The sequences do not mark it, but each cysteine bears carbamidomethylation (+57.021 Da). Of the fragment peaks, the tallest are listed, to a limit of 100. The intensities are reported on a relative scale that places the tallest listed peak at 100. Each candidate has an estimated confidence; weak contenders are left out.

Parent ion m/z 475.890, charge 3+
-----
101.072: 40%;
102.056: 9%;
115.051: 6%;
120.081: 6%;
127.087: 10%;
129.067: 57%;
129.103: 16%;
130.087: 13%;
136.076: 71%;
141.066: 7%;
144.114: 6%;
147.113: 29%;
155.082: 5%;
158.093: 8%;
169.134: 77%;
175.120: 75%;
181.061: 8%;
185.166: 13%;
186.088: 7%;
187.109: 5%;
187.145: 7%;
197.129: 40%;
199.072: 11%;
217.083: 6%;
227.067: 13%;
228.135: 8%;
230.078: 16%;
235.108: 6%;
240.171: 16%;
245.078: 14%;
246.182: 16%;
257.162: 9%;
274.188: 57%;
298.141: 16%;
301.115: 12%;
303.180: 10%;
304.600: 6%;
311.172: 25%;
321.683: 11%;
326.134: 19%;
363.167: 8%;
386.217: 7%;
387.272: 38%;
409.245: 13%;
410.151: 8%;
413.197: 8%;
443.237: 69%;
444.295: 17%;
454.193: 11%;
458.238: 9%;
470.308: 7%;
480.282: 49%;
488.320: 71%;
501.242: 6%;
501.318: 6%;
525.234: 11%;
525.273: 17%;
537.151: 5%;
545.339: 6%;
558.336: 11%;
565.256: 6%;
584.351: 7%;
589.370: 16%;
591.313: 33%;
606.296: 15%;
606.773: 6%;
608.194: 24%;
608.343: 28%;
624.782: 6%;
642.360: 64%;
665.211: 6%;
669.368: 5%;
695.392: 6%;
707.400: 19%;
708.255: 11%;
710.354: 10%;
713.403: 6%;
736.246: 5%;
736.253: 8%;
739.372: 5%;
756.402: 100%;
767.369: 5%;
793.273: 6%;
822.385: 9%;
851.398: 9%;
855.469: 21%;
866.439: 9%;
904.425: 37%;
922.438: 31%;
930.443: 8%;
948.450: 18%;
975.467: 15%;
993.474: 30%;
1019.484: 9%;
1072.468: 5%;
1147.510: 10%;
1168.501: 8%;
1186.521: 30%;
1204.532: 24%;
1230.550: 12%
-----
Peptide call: AGGDAPDQTTTIVR with an aluminium ion in place of three protons (+23.958 Da) (unlocalised)
Match confidence: probable, 90%
Precursor neutral mass: 1424.648 Da
Marked peaks: 101.072 a2+, 129.067 b2+, 158.093 a3+, 175.120 y1+, 186.088 b3+, 230.078 int GGD, 257.162 y2-NH3+, 274.188 y2+, 301.115 b4+, 387.272 y3+, 470.308 y4-H2O+, 488.320 y4+, 589.370 y5+, 608.194 b7+, 708.255 a8+, 736.246 b8+

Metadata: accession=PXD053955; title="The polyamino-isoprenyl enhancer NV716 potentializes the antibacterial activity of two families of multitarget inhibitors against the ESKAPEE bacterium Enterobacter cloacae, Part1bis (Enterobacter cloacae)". Species of origin: Enterobacter cloacae. Sample details: strain: ATCC 23355; material: cell lysate; extract: streptavidin enrichment of click-labelled proteins. Digestion: trypsin. The experiment used Q Exactive Plus as its mass spectrometer. Where isotope peaks gave a fragment's charge, it was converted to its singly charged m/z.